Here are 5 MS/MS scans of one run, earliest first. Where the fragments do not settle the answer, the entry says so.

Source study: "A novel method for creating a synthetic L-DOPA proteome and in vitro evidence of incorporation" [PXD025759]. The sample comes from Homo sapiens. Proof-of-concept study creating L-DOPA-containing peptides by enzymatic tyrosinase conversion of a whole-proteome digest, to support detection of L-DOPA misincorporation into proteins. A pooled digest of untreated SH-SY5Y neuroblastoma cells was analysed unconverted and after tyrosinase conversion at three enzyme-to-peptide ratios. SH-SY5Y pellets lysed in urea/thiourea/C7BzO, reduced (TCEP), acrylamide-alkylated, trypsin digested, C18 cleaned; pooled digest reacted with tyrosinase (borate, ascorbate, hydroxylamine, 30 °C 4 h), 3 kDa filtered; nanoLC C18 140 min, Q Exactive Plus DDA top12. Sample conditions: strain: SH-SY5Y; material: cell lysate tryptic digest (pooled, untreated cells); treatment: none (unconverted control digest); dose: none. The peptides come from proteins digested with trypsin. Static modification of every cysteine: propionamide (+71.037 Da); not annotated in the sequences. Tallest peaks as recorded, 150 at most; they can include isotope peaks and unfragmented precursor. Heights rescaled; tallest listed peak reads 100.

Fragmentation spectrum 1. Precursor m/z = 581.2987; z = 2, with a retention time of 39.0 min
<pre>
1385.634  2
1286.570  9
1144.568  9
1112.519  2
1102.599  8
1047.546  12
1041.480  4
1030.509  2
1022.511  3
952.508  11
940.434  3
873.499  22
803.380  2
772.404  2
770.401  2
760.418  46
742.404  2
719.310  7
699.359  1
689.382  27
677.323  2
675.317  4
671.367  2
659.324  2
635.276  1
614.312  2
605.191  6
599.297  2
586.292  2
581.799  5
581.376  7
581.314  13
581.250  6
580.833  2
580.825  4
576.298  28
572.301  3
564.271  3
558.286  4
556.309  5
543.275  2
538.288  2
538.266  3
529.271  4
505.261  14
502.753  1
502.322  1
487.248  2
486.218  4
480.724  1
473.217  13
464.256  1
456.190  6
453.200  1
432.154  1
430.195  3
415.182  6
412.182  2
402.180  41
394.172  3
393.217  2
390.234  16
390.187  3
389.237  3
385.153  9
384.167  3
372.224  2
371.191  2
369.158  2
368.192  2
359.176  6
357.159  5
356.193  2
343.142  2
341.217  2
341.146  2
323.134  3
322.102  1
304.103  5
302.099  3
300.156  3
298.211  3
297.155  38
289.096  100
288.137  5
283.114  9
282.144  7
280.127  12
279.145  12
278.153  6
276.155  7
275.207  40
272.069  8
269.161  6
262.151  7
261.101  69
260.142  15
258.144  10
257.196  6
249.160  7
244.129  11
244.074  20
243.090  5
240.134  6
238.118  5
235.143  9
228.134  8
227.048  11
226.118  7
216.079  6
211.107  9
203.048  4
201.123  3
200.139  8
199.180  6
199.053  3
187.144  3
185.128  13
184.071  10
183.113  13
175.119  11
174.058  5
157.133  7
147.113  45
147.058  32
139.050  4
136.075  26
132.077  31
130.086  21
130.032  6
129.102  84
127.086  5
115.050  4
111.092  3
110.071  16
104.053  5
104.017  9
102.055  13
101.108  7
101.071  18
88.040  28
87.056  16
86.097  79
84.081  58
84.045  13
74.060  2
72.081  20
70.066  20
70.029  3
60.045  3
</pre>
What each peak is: 147.113 (y1 +K), 275.207 (y2 +K), 390.234 (y3 +D), 505.261 (y4 +D), 576.298 (y5 +A), 689.382 (y6 +L), 760.418 (y7 +A), 873.499 (y8 +L), 1047.546 (y9 +C), 289.096 (b2 +NC), 402.180 (b3 +L), 473.217 (b4 +A), 129.102 (y1-H2O), 130.086 (y1-NH3), 257.196 (y2-H2O), 372.224 (y3-H2O), 487.248 (y4-H2O), 558.286 (y5-H2O), 671.367 (y6-H2O), 742.404 (y7-H2O), 272.069 (b2-NH3), 384.167 (b3-H2O), 385.153 (b3-NH3), 456.190 (b4-NH3), 87.056 (a1), 261.101 (a2), 157.133 (internal LA-CO), 185.128 (internal LA), 244.129 (internal DK), 260.142 (internal CL-CO), 288.137 (internal CL), 298.211 (internal LAL), 300.156 (internal LAD), 302.099 (internal ADD), 359.176 (internal CLA), 371.191 (internal ALAD), 415.182 (internal LADD), 430.195 (internal ADDK), 84.081 (imm. K-NH3), 86.097 (imm. L/I), 88.040 (imm. D), 101.108 (imm. K)
Sequence: NCLALADDKK (confident, 99%)
Modified residues: only the fixed ones
Share of listed intensity explained: 56%
Likely co-fragmented peptide: LNQVCATHQHFESR [z=3] - 175.119 (y1), 228.134 (b2), 262.151 (y2), 356.193 (b3), 675.317 (y5), 803.380 (y6), 940.434 (y7), 1041.480 (y8), 1112.519 (y9), 1286.570 (y10), 1385.634 (y11)

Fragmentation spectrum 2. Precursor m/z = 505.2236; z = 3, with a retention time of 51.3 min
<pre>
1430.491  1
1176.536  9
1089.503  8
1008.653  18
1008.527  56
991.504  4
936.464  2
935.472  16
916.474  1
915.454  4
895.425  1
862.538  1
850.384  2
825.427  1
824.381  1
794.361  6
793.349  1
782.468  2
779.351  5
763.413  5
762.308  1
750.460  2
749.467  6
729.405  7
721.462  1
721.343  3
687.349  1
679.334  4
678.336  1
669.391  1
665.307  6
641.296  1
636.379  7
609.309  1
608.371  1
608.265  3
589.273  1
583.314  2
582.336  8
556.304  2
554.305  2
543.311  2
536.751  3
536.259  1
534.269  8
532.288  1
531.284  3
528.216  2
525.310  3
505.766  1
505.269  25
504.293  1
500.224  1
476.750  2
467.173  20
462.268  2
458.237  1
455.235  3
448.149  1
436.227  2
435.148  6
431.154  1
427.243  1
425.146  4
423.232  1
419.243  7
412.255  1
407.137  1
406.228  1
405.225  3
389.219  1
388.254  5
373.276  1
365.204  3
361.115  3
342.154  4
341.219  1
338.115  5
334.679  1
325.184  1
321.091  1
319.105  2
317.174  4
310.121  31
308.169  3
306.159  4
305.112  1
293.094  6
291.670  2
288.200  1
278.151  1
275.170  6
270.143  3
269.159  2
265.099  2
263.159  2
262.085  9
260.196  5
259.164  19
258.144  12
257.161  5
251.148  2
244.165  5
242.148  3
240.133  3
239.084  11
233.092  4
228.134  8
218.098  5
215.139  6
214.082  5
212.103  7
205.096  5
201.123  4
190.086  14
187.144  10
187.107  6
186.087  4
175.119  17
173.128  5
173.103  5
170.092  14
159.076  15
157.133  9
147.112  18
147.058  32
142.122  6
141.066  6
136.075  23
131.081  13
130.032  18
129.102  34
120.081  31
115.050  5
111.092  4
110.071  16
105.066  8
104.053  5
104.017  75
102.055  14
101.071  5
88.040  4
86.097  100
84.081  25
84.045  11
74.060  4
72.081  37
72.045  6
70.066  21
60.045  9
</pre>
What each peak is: 147.112 (y1 +K), 74.060 (y1²⁺), 275.170 (y2 +Q), 388.254 (y3 +I), 525.310 (y4 +H), 263.159 (y4²⁺), 582.336 (y5 +G), 291.670 (y5²⁺), 729.405 (y6 +F), 365.204 (y6²⁺), 915.454 (y8 +GE), 458.237 (y8²⁺), 1089.503 (y9 +C), 1176.536 (y10 +S), 338.115 (b2 +CY), 425.146 (b3 +S), 129.102 (y1-H2O), 257.161 (y2-H2O), 258.144 (y2-NH3), 536.259 (y9-H2O²⁺), 536.751 (y9-NH3²⁺), 407.137 (b3-H2O), 147.058 (a1), 310.121 (a2), 308.169 (internal GHI), 319.105 (internal SCG), 342.154 (internal FGH), 361.115 (internal CGE), 436.227 (internal GHIQ), 448.149 (internal SCGE), 455.235 (internal FGHI), 60.045 (imm. S), 84.045 (imm. E-H2O), 84.081 (imm. K-NH3), 86.097 (imm. L/I), 101.071 (imm. Q), 102.055 (imm. E), 110.071 (imm. H), 120.081 (imm. F), 136.075 (imm. Y)
Sequence: CYSCGEFGHIQK (confident, 99%)
Modified residues: only the fixed ones
Share of listed intensity explained: 40%
Likely co-fragmented peptide: ASANMDLMR [z=2] - 159.076 (b2), 175.119 (y1), 306.159 (y2), 419.243 (y3), 534.269 (y4), 665.307 (y5), 779.351 (y6), 850.384 (y7)

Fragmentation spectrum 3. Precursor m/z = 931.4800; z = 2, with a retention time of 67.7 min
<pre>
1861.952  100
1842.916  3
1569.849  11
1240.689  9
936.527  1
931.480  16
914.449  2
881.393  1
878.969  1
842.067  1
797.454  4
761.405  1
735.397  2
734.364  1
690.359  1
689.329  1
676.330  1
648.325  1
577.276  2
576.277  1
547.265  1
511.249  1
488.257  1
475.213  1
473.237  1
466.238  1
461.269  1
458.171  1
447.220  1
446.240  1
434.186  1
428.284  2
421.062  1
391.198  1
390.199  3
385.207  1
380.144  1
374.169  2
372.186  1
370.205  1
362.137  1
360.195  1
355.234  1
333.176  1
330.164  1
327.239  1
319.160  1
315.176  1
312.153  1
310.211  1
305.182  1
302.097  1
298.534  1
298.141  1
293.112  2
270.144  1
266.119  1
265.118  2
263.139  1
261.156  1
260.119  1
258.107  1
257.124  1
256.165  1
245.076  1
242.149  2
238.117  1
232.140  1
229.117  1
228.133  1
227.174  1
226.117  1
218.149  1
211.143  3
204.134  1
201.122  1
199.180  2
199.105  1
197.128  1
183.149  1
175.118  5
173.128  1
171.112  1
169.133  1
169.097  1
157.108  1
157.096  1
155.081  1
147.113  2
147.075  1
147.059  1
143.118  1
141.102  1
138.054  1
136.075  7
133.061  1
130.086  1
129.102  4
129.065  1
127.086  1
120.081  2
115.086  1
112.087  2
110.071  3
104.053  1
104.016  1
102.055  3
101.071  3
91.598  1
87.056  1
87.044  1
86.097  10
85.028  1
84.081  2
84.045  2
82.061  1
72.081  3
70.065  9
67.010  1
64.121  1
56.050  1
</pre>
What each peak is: 175.118 (y1 +R), 232.140 (y2 +G), 360.195 (y3 +Q), 488.257 (y4 +Q), 797.454 (y7 +PVL), 1240.689 (y10 +LCR), 1569.849 (y13 +SLE), 293.112 (b2 +YE), 380.144 (b3 +S), 157.108 (y1-H2O), 936.527 (y8-NH3), 362.137 (b3-H2O), 475.213 (b4-H2O), 265.118 (a2), 931.480 (prec²⁺), 1861.952 (prec), 310.211 (internal PVL), 312.153 (internal ESL-H2O), 330.164 (internal ESL), 370.205 (internal LQQ), 70.065 (imm. P), 72.081 (imm. V), 84.045 (imm. E-H2O), 86.097 (imm. L/I), 101.071 (imm. Q), 102.055 (imm. E), 112.087 (imm. R-NH3), 136.075 (imm. Y), 266.119 (a2 M+1)
Sequence: YESLELCRPVLQQGR (probable, 90%)
Modified residues: only the fixed ones
Share of listed intensity explained: 71%

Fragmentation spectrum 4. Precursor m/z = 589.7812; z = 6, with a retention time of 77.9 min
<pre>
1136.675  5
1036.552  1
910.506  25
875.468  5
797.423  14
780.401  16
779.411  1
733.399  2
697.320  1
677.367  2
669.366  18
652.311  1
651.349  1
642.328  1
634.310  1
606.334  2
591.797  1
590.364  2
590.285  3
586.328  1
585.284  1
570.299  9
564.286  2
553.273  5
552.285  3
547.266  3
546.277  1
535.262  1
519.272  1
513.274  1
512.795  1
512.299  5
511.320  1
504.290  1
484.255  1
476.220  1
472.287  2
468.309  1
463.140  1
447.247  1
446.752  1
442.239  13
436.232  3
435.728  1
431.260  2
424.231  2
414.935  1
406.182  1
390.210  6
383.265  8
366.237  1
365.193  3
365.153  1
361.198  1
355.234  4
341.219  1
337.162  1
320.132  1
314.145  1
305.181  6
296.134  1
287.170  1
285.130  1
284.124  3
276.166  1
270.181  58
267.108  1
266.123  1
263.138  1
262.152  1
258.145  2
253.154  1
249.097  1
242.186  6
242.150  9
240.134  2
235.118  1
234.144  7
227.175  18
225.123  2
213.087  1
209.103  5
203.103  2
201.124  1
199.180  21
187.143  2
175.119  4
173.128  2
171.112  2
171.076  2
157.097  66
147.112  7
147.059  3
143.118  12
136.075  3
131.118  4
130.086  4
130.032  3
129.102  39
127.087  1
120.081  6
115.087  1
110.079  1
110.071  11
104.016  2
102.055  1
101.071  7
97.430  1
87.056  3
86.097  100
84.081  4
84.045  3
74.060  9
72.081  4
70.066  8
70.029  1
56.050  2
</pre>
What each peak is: 175.119 (y1 +R), 262.152 (y2 +S), 472.287 (y4 +PL), 586.328 (y5 +N), 733.399 (y6 +F), 435.728 (y7²⁺ +H), 484.255 (y8²⁺ +P), 591.797 (y11²⁺ +SAG), 642.328 (y12²⁺ +T), 171.112 (b2 +GL), 143.118 (a2), 365.193 (internal GLHG), 70.066 (imm. P), 72.081 (imm. V), 74.060 (imm. T), 84.045 (imm. E-H2O), 86.097 (imm. L/I), 87.056 (imm. N), 102.055 (imm. E), 110.071 (imm. H), 120.081 (imm. F)
Sequence: GLTEGLHGFHVHEFGDNTAGCTSAGPHFNPLSR (possible, 60%)

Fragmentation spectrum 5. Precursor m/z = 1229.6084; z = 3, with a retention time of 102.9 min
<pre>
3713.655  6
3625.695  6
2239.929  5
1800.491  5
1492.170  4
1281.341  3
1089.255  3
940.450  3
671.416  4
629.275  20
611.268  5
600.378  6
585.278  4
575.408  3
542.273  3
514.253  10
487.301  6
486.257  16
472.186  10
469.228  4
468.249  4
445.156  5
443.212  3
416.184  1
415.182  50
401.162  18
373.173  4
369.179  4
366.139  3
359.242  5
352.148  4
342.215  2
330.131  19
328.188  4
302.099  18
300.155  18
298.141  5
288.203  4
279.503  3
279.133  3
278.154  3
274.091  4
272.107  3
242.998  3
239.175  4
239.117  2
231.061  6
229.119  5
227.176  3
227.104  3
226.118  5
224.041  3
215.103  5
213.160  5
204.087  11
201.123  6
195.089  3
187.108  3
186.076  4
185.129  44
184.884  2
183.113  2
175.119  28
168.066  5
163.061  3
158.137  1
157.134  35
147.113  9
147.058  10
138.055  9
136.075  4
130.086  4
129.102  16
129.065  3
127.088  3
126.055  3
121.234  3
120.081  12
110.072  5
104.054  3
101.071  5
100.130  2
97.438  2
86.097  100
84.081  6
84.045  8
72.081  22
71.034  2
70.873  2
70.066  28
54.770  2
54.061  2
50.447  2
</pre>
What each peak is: 175.119 (y1 +R), 288.203 (y2 +I), 359.242 (y3 +A), 487.301 (y4 +Q), 600.378 (y5 +L), 671.416 (y6 +A), 185.129 (b2 +LA), 300.155 (b3 +D), 415.182 (b4 +D), 514.253 (b5 +V), 629.275 (b6 +D), 342.215 (y3-NH3), 611.268 (b6-H2O), 157.134 (a2), 486.257 (a5), 129.065 (internal GA), 187.108 (internal DV-CO), 195.089 (internal HG), 201.123 (internal DL-CO), 215.103 (internal DV), 229.119 (internal DL), 231.061 (internal DD), 302.099 (internal ADD), 328.188 (internal VDL), 330.131 (internal DDV), 443.212 (internal DVDL), 445.156 (internal DDVD), 72.081 (imm. V), 84.045 (imm. E-H2O), 86.097 (imm. L/I), 101.071 (imm. Q), 110.072 (imm. H), 158.137 (a2 M+1), 416.184 (b4 M+1)
Sequence: LADDVDLEQVANETHGHVGADLAALCSEAALQAIR (probable, 90%)
Modified residues: only the fixed ones
Share of listed intensity explained: 62%